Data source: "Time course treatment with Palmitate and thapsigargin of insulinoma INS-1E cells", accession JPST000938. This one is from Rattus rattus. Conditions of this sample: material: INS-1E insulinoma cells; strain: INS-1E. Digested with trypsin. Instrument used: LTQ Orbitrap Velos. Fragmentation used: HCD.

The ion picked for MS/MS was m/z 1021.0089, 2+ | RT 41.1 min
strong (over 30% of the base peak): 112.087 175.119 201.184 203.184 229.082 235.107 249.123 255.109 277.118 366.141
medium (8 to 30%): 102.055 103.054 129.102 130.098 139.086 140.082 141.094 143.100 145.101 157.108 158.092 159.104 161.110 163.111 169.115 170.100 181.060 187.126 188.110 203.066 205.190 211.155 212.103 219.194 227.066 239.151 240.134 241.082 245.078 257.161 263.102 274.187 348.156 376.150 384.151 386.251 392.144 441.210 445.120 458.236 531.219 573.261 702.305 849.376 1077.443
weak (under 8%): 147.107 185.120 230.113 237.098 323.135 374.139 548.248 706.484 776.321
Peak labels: 175.119 = y1 | 229.082 = b2 | 112.087 = immonium R-NH3 | 158.092 = y1-NH3 | 376.150 = b3 | 348.156 = a3 | 102.055 = immonium E | 274.187 = y2 | 257.161 = y2-NH3 | 1077.443 = b9 | 157.108 = y1-H2O | 706.484 = y3 | 776.321 = b6
Possible peptides:
- [Acetyl]-ADFEDRVSDEEK[iTRAQ8plex]VR (99%)
Formula: C79[13C]7H137N24[15N]O32 | Theoretical neutral mass: 2040.0067 Da | Mass error: -1.7 ppm | Backbone bonds with an ion: 7 of 13 | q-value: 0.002